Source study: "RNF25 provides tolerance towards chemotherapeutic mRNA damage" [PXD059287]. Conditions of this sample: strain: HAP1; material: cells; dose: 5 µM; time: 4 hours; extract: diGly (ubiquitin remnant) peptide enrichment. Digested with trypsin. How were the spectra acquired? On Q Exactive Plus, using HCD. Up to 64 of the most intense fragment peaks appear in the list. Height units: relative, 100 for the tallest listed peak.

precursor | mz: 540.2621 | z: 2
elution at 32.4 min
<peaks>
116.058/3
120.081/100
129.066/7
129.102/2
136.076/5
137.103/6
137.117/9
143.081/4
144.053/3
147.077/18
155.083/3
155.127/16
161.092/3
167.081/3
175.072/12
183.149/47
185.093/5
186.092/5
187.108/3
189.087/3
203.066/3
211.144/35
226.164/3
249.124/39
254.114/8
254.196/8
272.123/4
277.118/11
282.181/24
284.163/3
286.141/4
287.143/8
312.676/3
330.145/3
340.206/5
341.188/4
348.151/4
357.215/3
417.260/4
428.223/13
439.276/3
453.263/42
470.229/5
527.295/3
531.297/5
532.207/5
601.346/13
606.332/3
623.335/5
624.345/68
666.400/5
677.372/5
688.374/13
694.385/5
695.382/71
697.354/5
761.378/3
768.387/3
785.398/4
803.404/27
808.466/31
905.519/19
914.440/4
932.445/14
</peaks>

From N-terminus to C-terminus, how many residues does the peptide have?
It contains 9 residues.

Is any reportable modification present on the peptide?
Yes. To be listed: a heavy SILAC label on K9.

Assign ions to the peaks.
- 155.127: y1
- 254.196: y2
- 417.260: y3
- 601.346: y5
- 688.374: y6
- 803.404: y7
- 932.445: y8
- 277.118: b2
- 137.117: y1-H2O
- 785.398: y7-H2O
- 914.440: y8-H2O
- 249.124: a2
- 254.114: internal SPS-H2O
- 272.123: internal SPS
- 120.081: immonium F
- 136.076: immonium Y

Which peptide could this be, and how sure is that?
FEDSPSYVK[Label:13C(6)15N(2)] [99%]

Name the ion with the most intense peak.
The peak at m/z 120.081 is assigned to immonium F, which represents the immonium ion of phenylalanine.

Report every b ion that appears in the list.
b2.

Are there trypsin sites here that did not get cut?
No, none.